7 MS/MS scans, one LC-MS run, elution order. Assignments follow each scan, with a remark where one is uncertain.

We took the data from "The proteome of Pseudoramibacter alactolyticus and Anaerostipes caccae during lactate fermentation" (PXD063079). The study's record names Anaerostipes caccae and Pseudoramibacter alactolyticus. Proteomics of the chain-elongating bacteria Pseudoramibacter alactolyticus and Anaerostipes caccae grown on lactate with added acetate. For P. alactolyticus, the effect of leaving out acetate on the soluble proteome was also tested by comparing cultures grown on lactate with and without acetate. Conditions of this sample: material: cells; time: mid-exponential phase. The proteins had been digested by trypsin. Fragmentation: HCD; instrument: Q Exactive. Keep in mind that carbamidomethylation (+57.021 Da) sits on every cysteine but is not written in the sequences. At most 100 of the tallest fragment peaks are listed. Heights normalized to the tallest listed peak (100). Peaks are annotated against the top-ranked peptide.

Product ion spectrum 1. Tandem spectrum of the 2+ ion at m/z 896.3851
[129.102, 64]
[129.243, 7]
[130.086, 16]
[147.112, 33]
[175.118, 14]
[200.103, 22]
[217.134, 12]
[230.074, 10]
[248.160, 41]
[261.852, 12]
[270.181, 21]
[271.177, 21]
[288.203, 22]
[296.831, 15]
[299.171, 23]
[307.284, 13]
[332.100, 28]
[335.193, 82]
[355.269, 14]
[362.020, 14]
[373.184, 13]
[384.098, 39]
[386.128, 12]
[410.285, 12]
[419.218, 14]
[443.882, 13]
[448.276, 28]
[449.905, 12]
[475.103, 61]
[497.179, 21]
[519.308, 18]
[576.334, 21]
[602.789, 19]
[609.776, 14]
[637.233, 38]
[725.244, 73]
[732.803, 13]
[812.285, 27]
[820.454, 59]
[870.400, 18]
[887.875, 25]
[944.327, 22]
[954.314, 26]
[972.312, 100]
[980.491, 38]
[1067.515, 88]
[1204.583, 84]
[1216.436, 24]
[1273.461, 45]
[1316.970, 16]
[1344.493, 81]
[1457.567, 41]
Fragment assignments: 129.102 = y1-H2O, 130.086 = y1-NH3, 147.112 = y1, 248.160 = y2, 335.193 = y3, 373.184 = internal-PFGA, 448.276 = y4, 475.103 = b4, 519.308 = y5, 576.334 = y6, 602.789 = y11++, 637.233 = b11++, 725.244 = b6, 812.285 = b7, 820.454 = y8, 887.875 = precursor-NH3++, 954.314 = b8-H2O, 972.312 = b8, 980.491 = y9, 1067.515 = y10, 1204.583 = y11, 1216.436 = b10, 1273.461 = b11, 1344.493 = b12, 1457.567 = b13
Call: CGN[-17.0265]CIHSCPFGAISTK
Match confidence: 70%
Neutral mass: 1790.756 Da

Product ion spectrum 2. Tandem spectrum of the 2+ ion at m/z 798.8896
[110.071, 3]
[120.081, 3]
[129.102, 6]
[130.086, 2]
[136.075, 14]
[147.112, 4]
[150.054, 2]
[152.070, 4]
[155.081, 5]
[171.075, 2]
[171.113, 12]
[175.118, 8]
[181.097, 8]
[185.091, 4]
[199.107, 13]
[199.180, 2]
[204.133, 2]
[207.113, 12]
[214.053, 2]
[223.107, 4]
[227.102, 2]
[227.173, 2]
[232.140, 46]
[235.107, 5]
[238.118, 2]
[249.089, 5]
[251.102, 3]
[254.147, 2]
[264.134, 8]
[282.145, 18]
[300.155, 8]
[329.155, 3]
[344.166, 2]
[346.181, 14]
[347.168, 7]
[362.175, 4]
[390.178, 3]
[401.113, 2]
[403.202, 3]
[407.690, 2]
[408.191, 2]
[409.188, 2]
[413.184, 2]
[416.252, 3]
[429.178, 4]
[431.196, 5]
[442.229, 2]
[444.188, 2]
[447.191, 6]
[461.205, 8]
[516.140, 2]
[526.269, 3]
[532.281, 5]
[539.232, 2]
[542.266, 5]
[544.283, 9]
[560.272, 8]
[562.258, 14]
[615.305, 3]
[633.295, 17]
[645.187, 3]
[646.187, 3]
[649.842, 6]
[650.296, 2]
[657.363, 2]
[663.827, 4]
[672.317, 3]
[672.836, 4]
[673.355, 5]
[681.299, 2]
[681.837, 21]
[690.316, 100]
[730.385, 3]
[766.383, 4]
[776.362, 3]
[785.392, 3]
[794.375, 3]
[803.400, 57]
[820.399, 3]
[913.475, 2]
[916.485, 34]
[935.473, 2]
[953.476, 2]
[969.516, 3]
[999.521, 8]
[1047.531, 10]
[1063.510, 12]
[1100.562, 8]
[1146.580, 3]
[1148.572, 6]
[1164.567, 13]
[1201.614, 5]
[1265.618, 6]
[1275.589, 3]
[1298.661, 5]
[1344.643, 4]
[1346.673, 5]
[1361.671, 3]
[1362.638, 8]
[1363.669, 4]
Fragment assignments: 136.075 = imm(Y), 171.113 = internal-IG, 175.118 = y1, 181.097 = internal-PT-H2O, 199.107 = internal-PT, 199.180 = internal-LI-CO, 207.113 = a2, 227.173 = internal-LI, 232.140 = y2, 235.107 = b2, 249.089 = internal-TM[+15.9949], 282.145 = internal-PTT-H2O, 300.155 = internal-PTT, 329.155 = y3-H2O, 344.166 = internal-TM[+15.9949]L-H2O, 347.168 = y3, 362.175 = internal-TM[+15.9949]L, 444.188 = y4-NH3, 447.191 = internal-PTTM[+15.9949], 461.205 = y4, 560.272 = internal-PTTM[+15.9949]L, 562.258 = y5, 633.295 = y6, 649.842 = y13-CH4SO++, 672.836 = y13-H2O++, 673.355 = internal-PTTM[+15.9949]LI, 681.299 = b6, 681.837 = y13++, 690.316 = y7, 766.383 = a7, 776.362 = b7-H2O, 785.392 = y8-H2O, 794.375 = b7, 803.400 = y8, 916.485 = y9, 999.521 = y10-CH4SO, 1063.510 = y10, 1100.562 = y11-CH4SO, 1164.567 = y11, 1201.614 = y12-CH4SO, 1265.618 = y12, 1298.661 = y13-CH4SO, 1344.643 = y13-H2O
Call: YAPTTM[+15.9949]LIGATNN[+0.9840]GR
Match confidence: 95%
Other candidates: YAPTTM[+15.9949]LIGATN[+0.9840]NGR (5%)
Modified residues: oxidation on M6 and deamidation on N13
Bond coverage: 13 of 14
Protein's organism: Pseudoramibacter alactolyticus
Neutral mass: 1595.765 Da

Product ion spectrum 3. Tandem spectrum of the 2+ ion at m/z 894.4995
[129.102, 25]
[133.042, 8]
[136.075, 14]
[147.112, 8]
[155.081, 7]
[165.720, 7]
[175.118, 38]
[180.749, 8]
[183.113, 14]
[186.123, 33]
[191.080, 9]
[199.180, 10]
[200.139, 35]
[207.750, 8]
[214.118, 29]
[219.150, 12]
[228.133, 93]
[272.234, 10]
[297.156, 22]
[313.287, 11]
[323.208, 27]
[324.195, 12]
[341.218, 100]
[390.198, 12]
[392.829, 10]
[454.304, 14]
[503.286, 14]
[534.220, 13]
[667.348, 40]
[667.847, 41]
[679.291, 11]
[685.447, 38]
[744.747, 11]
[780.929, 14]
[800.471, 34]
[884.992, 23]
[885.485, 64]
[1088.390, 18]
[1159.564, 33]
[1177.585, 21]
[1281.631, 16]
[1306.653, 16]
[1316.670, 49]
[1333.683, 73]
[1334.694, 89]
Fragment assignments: 136.075 = imm(Y), 155.081 = internal-PG, 175.118 = y1, 200.139 = a2, 228.133 = b2, 323.208 = b3-H2O, 324.195 = b3-NH3, 341.218 = b3, 454.304 = b4, 534.220 = internal-PGYTD, 667.348 = y12++, 667.847 = y12++ iso1, 685.447 = y6, 800.471 = y7, 884.992 = precursor-H2O++, 885.485 = precursor-NH3++, 1316.670 = y12-NH3, 1333.683 = y12, 1334.694 = y12 iso1
Call: QVLIPGYTDDVAALRR at M+1
Match confidence: 90%
Modified residues: none
Bond coverage: 6 of 15
Protein's organism: Pseudoramibacter alactolyticus
Neutral mass: 1786.984 Da (M+1 peak)

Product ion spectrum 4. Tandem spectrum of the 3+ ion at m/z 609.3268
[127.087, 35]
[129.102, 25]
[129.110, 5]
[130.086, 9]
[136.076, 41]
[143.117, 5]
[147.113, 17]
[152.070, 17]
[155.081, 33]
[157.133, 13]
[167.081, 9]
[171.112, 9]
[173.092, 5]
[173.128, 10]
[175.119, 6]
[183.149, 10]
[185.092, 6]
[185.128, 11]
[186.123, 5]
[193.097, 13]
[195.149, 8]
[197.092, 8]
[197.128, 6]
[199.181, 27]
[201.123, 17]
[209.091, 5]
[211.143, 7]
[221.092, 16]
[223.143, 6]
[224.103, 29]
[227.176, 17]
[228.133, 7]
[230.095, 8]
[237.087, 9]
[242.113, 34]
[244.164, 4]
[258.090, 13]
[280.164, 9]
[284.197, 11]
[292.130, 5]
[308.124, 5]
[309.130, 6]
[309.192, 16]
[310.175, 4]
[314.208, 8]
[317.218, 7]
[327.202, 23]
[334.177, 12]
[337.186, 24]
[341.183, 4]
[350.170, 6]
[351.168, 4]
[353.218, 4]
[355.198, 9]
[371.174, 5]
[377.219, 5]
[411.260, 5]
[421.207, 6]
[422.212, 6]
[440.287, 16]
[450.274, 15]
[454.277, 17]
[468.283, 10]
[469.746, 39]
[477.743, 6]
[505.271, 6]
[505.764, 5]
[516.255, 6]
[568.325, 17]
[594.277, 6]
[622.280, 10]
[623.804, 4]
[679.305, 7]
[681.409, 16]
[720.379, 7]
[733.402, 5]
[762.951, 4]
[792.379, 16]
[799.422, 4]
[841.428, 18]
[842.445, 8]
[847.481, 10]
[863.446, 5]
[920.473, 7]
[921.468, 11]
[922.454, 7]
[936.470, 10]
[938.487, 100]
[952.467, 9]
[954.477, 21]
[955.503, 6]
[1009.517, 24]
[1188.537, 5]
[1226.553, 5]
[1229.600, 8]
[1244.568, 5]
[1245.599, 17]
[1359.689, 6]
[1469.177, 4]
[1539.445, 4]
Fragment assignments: none
Call: none found
Neutral mass: 1824.959 Da

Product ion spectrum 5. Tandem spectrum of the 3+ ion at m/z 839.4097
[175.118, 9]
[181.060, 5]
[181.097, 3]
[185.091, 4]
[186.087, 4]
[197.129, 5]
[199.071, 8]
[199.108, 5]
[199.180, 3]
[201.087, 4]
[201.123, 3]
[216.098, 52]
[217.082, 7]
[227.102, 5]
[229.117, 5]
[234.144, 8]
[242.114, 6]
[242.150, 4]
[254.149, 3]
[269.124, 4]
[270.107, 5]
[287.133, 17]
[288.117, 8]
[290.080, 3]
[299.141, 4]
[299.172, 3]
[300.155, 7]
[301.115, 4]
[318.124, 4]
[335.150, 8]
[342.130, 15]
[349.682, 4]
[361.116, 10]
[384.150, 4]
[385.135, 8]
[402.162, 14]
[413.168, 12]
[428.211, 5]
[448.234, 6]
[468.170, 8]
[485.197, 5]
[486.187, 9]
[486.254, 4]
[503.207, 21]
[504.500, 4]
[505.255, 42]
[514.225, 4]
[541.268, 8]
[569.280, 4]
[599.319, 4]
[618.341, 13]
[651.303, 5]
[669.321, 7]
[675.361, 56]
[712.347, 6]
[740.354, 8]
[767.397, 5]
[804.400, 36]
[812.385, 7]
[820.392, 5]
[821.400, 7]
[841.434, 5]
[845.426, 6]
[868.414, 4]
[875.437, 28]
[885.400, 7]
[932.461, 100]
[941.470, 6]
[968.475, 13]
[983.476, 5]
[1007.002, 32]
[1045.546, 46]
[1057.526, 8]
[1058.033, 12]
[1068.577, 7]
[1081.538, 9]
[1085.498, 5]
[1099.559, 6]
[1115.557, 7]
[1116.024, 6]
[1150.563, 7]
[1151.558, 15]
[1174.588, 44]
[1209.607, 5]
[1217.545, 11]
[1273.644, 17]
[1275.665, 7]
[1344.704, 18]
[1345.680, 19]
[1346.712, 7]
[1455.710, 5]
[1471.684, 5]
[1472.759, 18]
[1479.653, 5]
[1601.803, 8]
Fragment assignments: 175.118 = y1, 181.097 = internal-TP-H2O, 186.087 = internal-NA, 199.071 = b2-NH3, 199.108 = internal-TP, 201.087 = internal-AE, 201.123 = internal-VE-CO, 216.098 = b2, 217.082 = internal-DT, 227.102 = internal-PE, 229.117 = internal-VE, 242.150 = internal-LGA, 269.124 = b3-H2O, 270.107 = b3-NH3, 287.133 = b3, 288.117 = internal-ADT, 299.172 = internal-QAV, 300.155 = internal-AVE, 301.115 = internal-NAD, 318.124 = y2-NH3, 335.150 = y2, 342.130 = internal-PED, 384.150 = b4-H2O, 385.135 = b4-NH3, 402.162 = b4, 413.168 = internal-PEDA, 428.211 = internal-QAVE, 448.234 = y3, 485.197 = b5-H2O, 486.187 = b5-NH3, 503.207 = b5, 505.255 = y4, 618.341 = y5, 669.321 = internal-PEDAKQ, 675.361 = y6, 804.400 = y7, 812.385 = b16-NH3++, 875.437 = y8, 932.461 = y9, 1007.002 = y19++, 1045.546 = y10, 1057.526 = y20++, 1058.033 = y20++ iso1, 1150.563 = y22++, 1174.588 = y11, 1273.644 = y12, 1344.704 = y13, 1455.710 = y14-NH3, 1472.759 = y14
Call: TNADTPEDAKQAVELGAEGIGLCR at M+1
Match confidence: 99%
Modified residues: only the fixed ones
Bond coverage: 18 of 23
Protein's organism: Pseudoramibacter alactolyticus
Neutral mass: 2515.207 Da (M+1 peak)

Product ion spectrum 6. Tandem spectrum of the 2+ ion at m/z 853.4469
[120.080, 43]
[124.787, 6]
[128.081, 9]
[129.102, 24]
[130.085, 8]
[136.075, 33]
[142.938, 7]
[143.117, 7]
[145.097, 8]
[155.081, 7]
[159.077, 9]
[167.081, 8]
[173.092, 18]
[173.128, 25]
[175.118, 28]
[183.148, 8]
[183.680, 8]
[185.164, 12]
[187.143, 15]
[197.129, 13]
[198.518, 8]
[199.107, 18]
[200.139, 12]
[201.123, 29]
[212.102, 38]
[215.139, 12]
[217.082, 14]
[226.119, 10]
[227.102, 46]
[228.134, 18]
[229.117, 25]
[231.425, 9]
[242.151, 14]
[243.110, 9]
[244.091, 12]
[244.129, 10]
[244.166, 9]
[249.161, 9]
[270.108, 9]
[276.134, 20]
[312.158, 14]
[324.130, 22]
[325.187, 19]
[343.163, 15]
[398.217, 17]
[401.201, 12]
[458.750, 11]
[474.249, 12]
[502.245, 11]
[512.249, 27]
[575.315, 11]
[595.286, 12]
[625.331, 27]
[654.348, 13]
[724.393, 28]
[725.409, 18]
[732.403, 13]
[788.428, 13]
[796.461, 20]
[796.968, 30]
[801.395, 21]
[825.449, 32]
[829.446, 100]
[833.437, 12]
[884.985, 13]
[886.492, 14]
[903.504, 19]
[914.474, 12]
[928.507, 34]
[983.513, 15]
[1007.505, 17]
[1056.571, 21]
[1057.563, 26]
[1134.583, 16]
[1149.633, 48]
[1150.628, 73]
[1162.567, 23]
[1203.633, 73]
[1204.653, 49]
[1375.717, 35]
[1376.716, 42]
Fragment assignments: 120.080 = imm(F), 145.097 = a2, 155.081 = b2-H2O, 173.092 = b2, 175.118 = y1, 325.187 = internal-QVP, 401.201 = internal-ASEI, 502.245 = b5, 732.403 = y6, 829.446 = y7, 928.507 = y8, 1056.571 = y9, 1203.633 = y10
Call: TASEIFQVPLEDVTR at M+1
Match confidence: 99%
Modified residues: none
Bond coverage: 7 of 14
Protein's organism: Pseudoramibacter alactolyticus
Neutral mass: 1704.879 Da (M+1 peak)

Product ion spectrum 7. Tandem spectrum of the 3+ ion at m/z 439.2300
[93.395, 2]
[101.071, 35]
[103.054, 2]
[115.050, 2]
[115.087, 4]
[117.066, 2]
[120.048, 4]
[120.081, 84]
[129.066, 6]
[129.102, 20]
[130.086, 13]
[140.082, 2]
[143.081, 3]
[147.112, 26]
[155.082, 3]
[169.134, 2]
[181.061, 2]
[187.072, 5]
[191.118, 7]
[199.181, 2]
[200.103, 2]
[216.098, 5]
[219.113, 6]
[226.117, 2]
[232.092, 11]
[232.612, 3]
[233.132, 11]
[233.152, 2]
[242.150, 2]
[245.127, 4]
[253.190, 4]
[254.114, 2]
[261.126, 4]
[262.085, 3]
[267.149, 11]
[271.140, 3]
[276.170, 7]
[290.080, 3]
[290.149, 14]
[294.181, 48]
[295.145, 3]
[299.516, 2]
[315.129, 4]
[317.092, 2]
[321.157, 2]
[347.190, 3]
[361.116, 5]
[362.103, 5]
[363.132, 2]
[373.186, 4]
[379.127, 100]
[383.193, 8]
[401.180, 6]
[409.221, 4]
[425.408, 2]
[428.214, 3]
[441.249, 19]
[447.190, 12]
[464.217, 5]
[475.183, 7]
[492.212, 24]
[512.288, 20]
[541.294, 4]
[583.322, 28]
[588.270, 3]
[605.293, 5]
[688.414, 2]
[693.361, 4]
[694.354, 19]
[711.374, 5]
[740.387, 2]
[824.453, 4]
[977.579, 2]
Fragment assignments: 101.071 = imm(Q), 115.087 = internal-AA-CO, 120.081 = imm(F), 129.102 = y1-H2O, 130.086 = y1-NH3, 143.081 = internal-AA, 147.112 = y1, 191.118 = internal-AF-CO, 200.103 = internal-QA, 216.098 = b2, 219.113 = internal-AF, 242.150 = internal-LQ, 267.149 = internal-FF-CO, 271.140 = internal-QAA, 276.170 = y2-H2O, 290.149 = internal-AAF, 294.181 = y2, 295.145 = internal-FF, 361.116 = b3-H2O, 362.103 = b3-NH3, 379.127 = b3, 441.249 = y3, 464.217 = a4, 475.183 = b4-NH3, 492.212 = b4, 512.288 = y4, 583.322 = y5, 588.270 = b5-NH3, 605.293 = b5, 694.354 = y6-NH3, 711.374 = y6
Call: TNM[+31.9898]ILQAAFFK
Match confidence: 90%
Modified residues: dioxidation on M3
Bond coverage: 9 of 10
Protein's organism: Pseudoramibacter alactolyticus
Neutral mass: 1314.668 Da